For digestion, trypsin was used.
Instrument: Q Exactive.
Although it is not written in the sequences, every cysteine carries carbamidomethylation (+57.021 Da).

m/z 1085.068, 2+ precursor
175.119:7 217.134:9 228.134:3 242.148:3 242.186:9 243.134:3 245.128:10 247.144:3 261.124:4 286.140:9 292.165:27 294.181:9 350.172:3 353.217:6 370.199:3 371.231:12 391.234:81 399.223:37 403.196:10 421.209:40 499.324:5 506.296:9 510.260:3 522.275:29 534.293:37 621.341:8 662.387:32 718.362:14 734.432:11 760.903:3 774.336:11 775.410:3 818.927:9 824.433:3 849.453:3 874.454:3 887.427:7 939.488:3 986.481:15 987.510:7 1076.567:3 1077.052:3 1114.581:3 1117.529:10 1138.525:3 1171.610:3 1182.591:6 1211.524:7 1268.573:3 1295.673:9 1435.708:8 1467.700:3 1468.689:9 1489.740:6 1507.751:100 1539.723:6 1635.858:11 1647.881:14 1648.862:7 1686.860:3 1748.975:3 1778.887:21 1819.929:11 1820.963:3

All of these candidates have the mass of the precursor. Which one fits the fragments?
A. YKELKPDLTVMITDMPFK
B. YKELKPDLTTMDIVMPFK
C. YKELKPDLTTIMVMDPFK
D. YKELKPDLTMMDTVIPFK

The answer is YKELKPDLTTMDIVMPFK, option B.

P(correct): 99%
Interpreted peaks: 1507.751 y13 | 391.234 y3 | 421.209 b3 | 534.293 b4 | 662.387 b5 | 522.275 y4 | 292.165 b2 | 1778.887 b15 | 718.362 b12++ | 1647.881 b14 | 371.231 int(KEL) | 1635.858 y14 | 734.432 y6 | 245.128 int(PF) | 403.196 b3-H2O | 242.186 int(LK) | 294.181 y2 | 506.296 a4 | 217.134 int(PF-CO) | 1295.673 y11 | 1435.708 b12 | 621.341 y5 | 1182.591 y10 | 353.217 int(KEL-H2O) | 1489.740 y13-H2O | 499.324 int(KELK) | 1076.567 precursor-NH3++ | 849.453 y7 | 874.454 b7 | 939.488 y16++ | 243.134 int(EL) | 824.433 b14++